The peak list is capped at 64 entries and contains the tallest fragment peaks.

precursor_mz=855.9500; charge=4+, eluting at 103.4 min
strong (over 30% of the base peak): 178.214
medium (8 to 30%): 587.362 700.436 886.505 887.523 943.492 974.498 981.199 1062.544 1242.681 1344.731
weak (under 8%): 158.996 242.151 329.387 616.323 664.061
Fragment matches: 587.362 = y4, 886.505 = y7, 1344.731 = b12, 700.436 = y5, 1242.681 = y11, 616.323 = b11++, 242.151 = internal-ALG
Rank 1: IVGNKWEAYLGLLQAEYTEGDALDALGLK[+114.0429]R (confidence 60%)
Precursor neutral mass: 3419.771 Da

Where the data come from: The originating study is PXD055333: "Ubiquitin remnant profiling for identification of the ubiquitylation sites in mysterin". The sample comes from Homo sapiens. Recorded for this sample: strain: HEK293T; material: cells; genotype: mysterin RING finger mutant (H4014N) overexpression; extract: K-ε-GG ubiquitin remnant peptide enrichment. The digestion used trypsin. MS instrument: Orbitrap Fusion Lumos | fragmentation: HCD.